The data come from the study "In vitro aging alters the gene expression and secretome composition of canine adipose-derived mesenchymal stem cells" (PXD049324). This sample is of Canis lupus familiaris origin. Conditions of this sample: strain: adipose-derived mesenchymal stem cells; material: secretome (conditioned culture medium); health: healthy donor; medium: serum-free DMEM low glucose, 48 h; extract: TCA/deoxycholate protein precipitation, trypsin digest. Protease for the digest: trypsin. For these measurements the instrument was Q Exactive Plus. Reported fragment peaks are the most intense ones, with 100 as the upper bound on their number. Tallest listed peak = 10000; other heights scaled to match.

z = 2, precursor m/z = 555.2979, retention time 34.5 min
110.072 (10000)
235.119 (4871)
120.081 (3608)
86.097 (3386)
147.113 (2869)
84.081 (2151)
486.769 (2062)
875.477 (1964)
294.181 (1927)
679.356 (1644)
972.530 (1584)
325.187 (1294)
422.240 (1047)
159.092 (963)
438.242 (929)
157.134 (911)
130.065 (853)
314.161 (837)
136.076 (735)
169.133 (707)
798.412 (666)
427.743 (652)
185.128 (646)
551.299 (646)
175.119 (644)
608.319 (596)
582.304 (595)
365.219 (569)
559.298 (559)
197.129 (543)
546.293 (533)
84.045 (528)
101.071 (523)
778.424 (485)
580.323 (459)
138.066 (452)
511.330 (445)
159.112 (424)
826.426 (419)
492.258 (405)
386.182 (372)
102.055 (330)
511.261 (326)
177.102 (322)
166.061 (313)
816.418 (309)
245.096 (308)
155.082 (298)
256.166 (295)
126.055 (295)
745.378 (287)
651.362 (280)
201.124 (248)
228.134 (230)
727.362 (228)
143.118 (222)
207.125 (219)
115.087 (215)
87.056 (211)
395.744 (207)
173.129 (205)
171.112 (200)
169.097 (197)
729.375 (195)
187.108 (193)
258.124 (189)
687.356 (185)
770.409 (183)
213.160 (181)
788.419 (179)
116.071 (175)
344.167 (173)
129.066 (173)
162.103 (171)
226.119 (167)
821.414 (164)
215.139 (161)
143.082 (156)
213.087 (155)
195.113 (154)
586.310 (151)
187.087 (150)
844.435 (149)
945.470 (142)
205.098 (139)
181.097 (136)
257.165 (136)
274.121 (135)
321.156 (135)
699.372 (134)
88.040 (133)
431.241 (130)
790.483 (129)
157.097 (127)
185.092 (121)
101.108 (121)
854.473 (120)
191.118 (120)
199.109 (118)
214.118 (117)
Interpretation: HPPVQWAFK (confidence 99%)
Mods: none | Precursor mass error: -0.5 ppm | Share of listed intensity explained: 71% | Cleavages seen: 8 of 8 | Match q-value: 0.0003 | From protein: Retinoic acid receptor responder protein 2 (RARRES2, A0A8C0PHW2) | Position in protein: 40-48 | Organism: Canis lupus | Stretches of unproven order: none
Matched peaks: 147.113 = y1, 294.181 = y2, 365.219 = y3, 551.299 = y4, 679.356 = y5, 778.424 = y6, 875.477 = y7, 438.242 = y7++, 972.530 = y8, 486.769 = y8++, 235.119 = b2, 431.241 = b4, 559.298 = b5, 745.378 = b6, 816.418 = b7, 314.161 = b3-H2O, 727.362 = b6-H2O, 798.412 = b7-H2O, 945.470 = b8-H2O, 207.125 = a2, 788.419 = a7, 546.293 = precursor-H2O++, 169.133 = PV-CO internal, 195.113 = PP internal, 197.129 = PV internal, 228.134 = VQ internal, 258.124 = WA internal, 325.187 = PVQ internal, 386.182 = QWA internal, 422.240 = PPVQ internal, 582.304 = PVQWA internal, 608.319 = PPVQW internal, 729.375 = PVQWAF internal, 84.045 = imm. Q-NH3, 84.081 = imm. K-NH3, 101.071 = imm. Q, 101.108 = imm. K, 110.072 = imm. H, 120.081 = imm. F, 159.092 = imm. W